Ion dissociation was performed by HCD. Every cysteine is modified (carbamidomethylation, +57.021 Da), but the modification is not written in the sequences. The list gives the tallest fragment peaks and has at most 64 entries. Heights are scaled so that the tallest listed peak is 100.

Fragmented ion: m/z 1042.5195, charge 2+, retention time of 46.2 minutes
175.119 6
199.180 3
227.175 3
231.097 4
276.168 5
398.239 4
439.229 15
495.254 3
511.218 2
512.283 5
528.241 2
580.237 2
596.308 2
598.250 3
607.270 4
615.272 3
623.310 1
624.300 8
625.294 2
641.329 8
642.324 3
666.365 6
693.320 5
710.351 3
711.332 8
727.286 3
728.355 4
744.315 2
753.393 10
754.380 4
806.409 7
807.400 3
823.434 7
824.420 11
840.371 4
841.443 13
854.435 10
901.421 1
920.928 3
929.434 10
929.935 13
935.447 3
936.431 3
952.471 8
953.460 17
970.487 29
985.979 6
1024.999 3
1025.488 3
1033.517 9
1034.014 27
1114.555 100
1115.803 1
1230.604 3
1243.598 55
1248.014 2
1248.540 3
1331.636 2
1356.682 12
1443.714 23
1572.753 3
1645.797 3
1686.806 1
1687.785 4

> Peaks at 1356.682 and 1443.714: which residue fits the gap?
The match is serine (S): gap 87.032, residue mass 87.032.

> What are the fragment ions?
* 175.12 = y1
* 199.18 = a2
* 227.18 = b2
* 276.17 = y2
* 398.24 = b4
* 439.23 = y3
* 495.25 = b5-NH3
* 512.28 = b5
* 623.31 = b6-H2O
* 624.30 = b6-NH3
* 641.33 = b6
* 666.37 = y5
* 710.35 = b7-H2O
* 711.33 = b7-NH3
* 728.36 = b7
* 753.39 = y6
* 823.43 = b8-H2O
* 824.42 = b8-NH3
* 841.44 = b8
* 854.44 = y7
* 920.93 = y16-NH3 2+
* 929.43 = y16 2+
* 929.94 = y16 2+ 13C
* 952.47 = b9-H2O
* 953.46 = b9-NH3
* 970.49 = b9
* 985.98 = y17 2+
* 1033.52 = precursor-H2O 2+
* 1034.01 = precursor-NH3 2+
* 1114.56 = y9
* 1230.60 = b11
* 1243.60 = y10
* 1331.64 = b12
* 1356.68 = y11
* 1443.71 = y12
* 1572.75 = y13
* 1645.80 = b15
* 1686.81 = y14

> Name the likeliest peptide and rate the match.
ILGNNESIEPYTSNIYTR (confidence 99%)

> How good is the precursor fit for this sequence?
By calculation the m/z is 1042.5184, which means an error of +1.1 ppm.

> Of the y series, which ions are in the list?
y1, y2, y3, y5, y6, y7, y9, y10, y11, y12, y13, y14, y16 and y17.